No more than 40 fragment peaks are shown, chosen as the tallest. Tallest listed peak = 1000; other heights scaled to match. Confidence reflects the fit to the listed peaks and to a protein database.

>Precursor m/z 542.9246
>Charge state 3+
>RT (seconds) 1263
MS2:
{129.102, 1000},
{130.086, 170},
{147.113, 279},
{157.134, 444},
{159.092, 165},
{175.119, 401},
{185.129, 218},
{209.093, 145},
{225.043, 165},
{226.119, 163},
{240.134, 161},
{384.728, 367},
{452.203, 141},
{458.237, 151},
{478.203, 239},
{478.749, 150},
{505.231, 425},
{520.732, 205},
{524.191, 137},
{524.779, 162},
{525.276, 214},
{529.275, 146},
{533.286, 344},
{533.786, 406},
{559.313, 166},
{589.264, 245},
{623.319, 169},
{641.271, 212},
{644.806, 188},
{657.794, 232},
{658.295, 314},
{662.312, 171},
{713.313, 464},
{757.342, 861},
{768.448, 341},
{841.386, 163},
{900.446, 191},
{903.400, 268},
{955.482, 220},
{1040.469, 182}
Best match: LAQHHHYVC[Nethylmaleimide]HEK (0.99)
Chemical formula: C72H103N23O19S
Theoretical neutral mass: 1625.7521 Da
Mass error: -0.1 ppm
Matched intensity: 52%
Cleavages seen: 8 of 11
Residues whose order the peaks leave open: Y7-V8, C9-E11
What each peak is:
* 147.11 = y1 +K
* 641.27 = y4 +C[Nethylmaleimide]HE
* 903.40 = y6 +YV
* 452.20 = y6 2+
* 1040.47 = y7 +H
* 520.73 = y7 2+
* 589.26 = y8 2+ +H
* 657.79 = y9 2+ +H
* 757.34 = y11 2+ +AQ
* 505.23 = y11 3+
* 185.13 = b2 +LA
* 129.10 = y1-H2O
* 130.09 = y1-NH3
* 713.31 = y10-NH3 2+
* 157.13 = a2
* 658.30 = y9 2+ iso1

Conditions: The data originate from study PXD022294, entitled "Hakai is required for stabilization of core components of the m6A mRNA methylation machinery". Species: Drosophila melanogaster. Sample details: strain: S2R+; material: cells; genotype: control knockdown (lacZ dsRNA). The proteins were cleaved with trypsin. Spectra were recorded on Q Exactive Plus using HCD fragmentation.